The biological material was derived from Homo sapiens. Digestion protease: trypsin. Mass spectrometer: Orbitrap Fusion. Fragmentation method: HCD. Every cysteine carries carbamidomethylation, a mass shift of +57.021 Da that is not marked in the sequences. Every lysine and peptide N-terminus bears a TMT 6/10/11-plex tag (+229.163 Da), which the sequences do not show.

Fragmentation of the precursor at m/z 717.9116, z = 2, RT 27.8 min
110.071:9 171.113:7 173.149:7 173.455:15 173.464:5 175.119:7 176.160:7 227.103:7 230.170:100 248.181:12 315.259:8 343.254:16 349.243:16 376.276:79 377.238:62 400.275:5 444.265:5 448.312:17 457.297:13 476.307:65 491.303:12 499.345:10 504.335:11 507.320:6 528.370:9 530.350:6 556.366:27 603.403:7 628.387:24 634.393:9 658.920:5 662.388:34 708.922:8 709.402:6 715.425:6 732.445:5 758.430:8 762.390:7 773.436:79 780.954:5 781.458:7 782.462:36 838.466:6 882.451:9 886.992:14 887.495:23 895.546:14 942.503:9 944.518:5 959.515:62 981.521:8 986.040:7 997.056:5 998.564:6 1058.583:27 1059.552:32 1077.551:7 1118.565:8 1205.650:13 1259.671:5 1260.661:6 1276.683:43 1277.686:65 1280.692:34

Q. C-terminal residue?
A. That is lysine (K).

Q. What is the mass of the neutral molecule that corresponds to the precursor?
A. First m/z − 1.00728, then × 2: 1433.809 Da.

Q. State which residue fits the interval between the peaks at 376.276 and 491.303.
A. Observed difference: 115.027. Matching residue: aspartate (D). Residue mass: 115.027.

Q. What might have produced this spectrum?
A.
1. FVWGPQDK | 95%

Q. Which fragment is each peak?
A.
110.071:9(?) 171.113:7(?) 173.149:7(?) 173.455:15(?) 173.464:5(?) 175.119:7(?) 176.160:7(?) 227.103:7(?) 230.170:100(intact tag) 248.181:12(?) 315.259:8(?) 343.254:16(?) 349.243:16(a1+) 376.276:79(y1+) 377.238:62(b1+) 400.275:5(?) 444.265:5(?) 448.312:17(a2+) 457.297:13(?) 476.307:65(b2+) 491.303:12(y2+) 499.345:10(?) 504.335:11(?) 507.320:6(?) 528.370:9(?) 530.350:6(?) 556.366:27(?) 603.403:7(?) 628.387:24(?) 634.393:9(a3+) 658.920:5(?) 662.388:34(b3+) 708.922:8(?) 709.402:6(precursor-NH3++) 715.425:6(?) 732.445:5(?) 758.430:8(?) 762.390:7(?) 773.436:79(y5+) 780.954:5(?) 781.458:7(?) 782.462:36(?) 838.466:6(?) 882.451:9(?) 886.992:14(?) 887.495:23(?) 895.546:14(?) 942.503:9(?) 944.518:5(b6+) 959.515:62(y6+) 981.521:8(?) 986.040:7(?) 997.056:5(?) 998.564:6(?) 1058.583:27(y7+) 1059.552:32(b7+) 1077.551:7(?) 1118.565:8(?) 1205.650:13(?) 1259.671:5(?) 1260.661:6(?) 1276.683:43(?) 1277.686:65(?) 1280.692:34(?)

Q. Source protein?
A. Opioid growth factor receptor (OGFR, Q9NZT2), residues 284 to 291.

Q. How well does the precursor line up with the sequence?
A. Theory gives m/z 717.9109; the error is then +1.0 ppm.

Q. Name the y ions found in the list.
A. y1, y2, y5, y6 and y7.